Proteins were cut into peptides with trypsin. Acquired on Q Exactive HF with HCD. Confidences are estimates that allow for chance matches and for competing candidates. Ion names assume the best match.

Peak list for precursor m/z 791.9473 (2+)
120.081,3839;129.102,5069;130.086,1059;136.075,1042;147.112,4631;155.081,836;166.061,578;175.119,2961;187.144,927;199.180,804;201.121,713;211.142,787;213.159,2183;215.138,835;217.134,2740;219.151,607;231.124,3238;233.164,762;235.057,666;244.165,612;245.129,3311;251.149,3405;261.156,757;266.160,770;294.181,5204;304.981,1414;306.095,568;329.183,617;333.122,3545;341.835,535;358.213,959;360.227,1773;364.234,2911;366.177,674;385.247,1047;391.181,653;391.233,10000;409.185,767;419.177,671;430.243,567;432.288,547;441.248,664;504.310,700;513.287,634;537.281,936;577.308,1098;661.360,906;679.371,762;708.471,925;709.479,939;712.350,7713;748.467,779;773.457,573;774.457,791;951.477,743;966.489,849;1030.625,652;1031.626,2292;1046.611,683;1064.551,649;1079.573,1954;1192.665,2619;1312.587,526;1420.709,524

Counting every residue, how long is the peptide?
A total of 14 residues.

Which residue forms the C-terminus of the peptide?
K = lysine.

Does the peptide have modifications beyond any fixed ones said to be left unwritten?
Yes, modified as follows: deamidation on N5.

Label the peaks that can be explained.
immonium F (120.081) | y1-H2O (129.102) | y1-NH3 (130.086) | y1 (147.112) | b2 (266.160) | y2 (294.181) | int ISQ (329.183) | int IPF (358.213) | y3 (391.233) | int HGVN(deam) (409.185) | y4 (504.310) | b5 (537.281) | b9 (966.489) | y9 (1046.611) | b10 (1079.573) | b11 (1192.665)

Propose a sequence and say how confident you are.
KHGVN(deam)TISQIIPFK, probability 95%